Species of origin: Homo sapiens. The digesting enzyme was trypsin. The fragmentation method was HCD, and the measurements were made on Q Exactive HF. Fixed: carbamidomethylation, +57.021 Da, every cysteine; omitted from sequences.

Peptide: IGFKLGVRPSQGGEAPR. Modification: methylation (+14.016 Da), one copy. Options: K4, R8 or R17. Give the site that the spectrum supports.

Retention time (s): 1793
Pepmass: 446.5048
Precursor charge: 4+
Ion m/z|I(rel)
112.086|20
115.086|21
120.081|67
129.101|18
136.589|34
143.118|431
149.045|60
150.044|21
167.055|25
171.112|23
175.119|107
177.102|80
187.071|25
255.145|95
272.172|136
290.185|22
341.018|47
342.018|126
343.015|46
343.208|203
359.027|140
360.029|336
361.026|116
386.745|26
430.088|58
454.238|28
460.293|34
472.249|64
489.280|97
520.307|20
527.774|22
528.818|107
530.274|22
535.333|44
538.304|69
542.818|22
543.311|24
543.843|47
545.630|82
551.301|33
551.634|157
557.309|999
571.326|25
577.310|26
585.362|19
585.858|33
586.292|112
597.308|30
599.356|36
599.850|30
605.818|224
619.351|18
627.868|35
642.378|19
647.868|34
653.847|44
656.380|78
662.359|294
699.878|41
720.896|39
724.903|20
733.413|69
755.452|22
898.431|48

Localized to K4: IGFK[Methyl]LGVRPSQGGEAPR. Ion(s) b4 at 460.293, y12++ at 605.818 and y13++ at 662.359: match for K4, no match for R8. Compatible with y3 at 343.208, y12++ at 605.818 and y13++ at 662.359: K4. Not compatible: R17.

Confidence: 0.90
Annotated peaks: 112.086 [imm R-NH3] | 120.081 [imm F] | 136.589 [y2++] | 143.118 [a2] | 171.112 [b2] | 175.119 [y1] | 187.071 [int GE] | 255.145 [y2-NH3] | 272.172 [y2] | 290.185 [a3] | 343.208 [y3] | 454.238 [y4-H2O] | 460.293 [b4] | 472.249 [y4] | 489.280 [y14+++] | 527.774 [y10++] | 535.333 [b10++] | 538.304 [y15+++] | 557.309 [y16+++] | 577.310 [y11++] | 586.292 [y6] | 597.308 [y12-NH3++] | 599.356 [b11++] | 605.818 [y12++] | 619.351 [b12-NH3++] | 627.868 [b12++] | 647.868 [b13-NH3++] | 653.847 [y13-NH3++] | 656.380 [b13++] | 662.359 [y13++] | 720.896 [b14++] | 724.903 [y14-NH3++] | 733.413 [y14++] | 898.431 [y9]